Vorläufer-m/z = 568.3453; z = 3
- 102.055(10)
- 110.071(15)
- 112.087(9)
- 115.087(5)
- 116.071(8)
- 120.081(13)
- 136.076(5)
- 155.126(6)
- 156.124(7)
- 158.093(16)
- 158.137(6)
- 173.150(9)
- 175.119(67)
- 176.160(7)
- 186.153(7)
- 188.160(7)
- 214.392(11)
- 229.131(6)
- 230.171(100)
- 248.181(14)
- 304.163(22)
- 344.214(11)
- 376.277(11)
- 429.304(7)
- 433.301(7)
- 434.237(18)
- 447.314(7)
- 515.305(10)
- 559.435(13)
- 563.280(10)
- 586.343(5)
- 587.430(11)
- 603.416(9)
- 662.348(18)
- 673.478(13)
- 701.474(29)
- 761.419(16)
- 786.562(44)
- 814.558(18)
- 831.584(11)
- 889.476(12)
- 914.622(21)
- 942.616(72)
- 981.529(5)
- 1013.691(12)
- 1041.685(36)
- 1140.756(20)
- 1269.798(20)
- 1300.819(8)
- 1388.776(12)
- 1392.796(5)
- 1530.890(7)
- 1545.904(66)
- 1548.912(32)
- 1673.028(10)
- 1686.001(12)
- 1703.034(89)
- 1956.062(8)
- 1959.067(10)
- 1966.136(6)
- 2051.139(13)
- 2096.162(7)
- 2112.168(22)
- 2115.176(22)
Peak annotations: 175.119 y1 +R; 434.237 y4 +TSA; 563.280 y5 +E; 662.348 y6 +V; 761.419 y7 +V; 889.476 y8 +Q; 587.430 b1 +(+229.16)-K(+229.16); 701.474 b2 +N; 814.558 b3 +L; 942.616 b4 +Q; 1041.685 b5 +V; 1140.756 b6 +V; 1269.798 b7 +E; 158.093 y1-NH3; 229.131 y2-NH3; 559.435 a1; 673.478 a2; 786.562 a3; 914.622 a4; 1013.691 a5; 1703.034 parent; 102.055 imm E; 112.087 imm R-NH3; 230.171 intact tag
Best hit: (+229.16)-K(+229.16)NLQVVETSAR (99%)
Modifications: a TMT 6/10/11-plex tag on the N-terminus and a TMT 6/10/11-plex tag on K1 | Share of listed intensity explained: 59% | Bond coverage: 8 of 10 | Protein: Rho GTPase-activating protein 35 (ARHGAP35, Q9NRY4) | Protein positions: 221-231 | Measured neutral mass: 1702.014 Da | Residues the ladder does not order: T8-A10

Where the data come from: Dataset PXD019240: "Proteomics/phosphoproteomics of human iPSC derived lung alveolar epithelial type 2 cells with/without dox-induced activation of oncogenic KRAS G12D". The sample analysed here came from Homo sapiens. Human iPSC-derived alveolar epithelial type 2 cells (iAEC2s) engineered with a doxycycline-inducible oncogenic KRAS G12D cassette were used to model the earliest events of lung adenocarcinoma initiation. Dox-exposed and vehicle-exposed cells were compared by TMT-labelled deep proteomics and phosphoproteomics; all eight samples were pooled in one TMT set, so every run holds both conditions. Conditions of this sample: strain: iPSC line with NKX2-1 GFP and SFTPC tdTomato reporters; material: iPSC-derived alveolar epithelial type 2 cells; genotype: doxycycline-inducible KRAS G12D in AAVS1; extract: whole proteome; tmt mix: doxycycline vs vehicle. The digest was prepared with trypsin. Tandem mass spectra were obtained on Q Exactive HF-X. Charge deconvolution was applied to those fragments whose charge was readable.